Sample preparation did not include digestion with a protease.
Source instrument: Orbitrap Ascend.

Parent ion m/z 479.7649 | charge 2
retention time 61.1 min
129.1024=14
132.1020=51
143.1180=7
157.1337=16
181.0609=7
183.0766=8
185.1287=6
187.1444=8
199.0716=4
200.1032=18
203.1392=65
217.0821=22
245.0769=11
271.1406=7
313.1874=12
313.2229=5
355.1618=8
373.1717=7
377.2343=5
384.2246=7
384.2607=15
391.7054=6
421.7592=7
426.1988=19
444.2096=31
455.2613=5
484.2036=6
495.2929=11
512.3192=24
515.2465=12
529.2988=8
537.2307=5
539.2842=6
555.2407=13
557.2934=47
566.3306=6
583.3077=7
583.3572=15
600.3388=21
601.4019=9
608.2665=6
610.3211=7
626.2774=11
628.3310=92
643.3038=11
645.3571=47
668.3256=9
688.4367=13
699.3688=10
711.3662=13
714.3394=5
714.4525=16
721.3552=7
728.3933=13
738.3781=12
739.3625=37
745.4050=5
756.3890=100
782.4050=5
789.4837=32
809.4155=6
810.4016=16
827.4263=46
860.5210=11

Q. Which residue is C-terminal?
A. The residue is leucine or isoleucine (L/I).

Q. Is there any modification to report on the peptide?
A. No, there is none to report.

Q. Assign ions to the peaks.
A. y1 (132.10) | y2 (203.14) | y7 (714.45) | b2 (245.08) | b3 (373.17) | b4 (444.21) | b5 (557.29) | b6 (628.33) | b7 (756.39) | b8 (827.43) | y2-18 (185.13) | y3-18 (313.19) | y4-18 (384.22) | b3-18 (355.16) | b4-18 (426.20) | b5-18 (539.28) | b6-18 (610.32) | b7-18 (738.38) | b7-17 (739.36) | b8-18 (809.42) | b8-17 (810.40) | a2 (217.08) | a5 (529.30) | a6 (600.34) | a7 (728.39) | int AQ (200.10) | int AQA (271.14) | int KAL (313.22) | int KALA (384.26)

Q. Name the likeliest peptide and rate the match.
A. DEKALAQAL (confidence 0.99)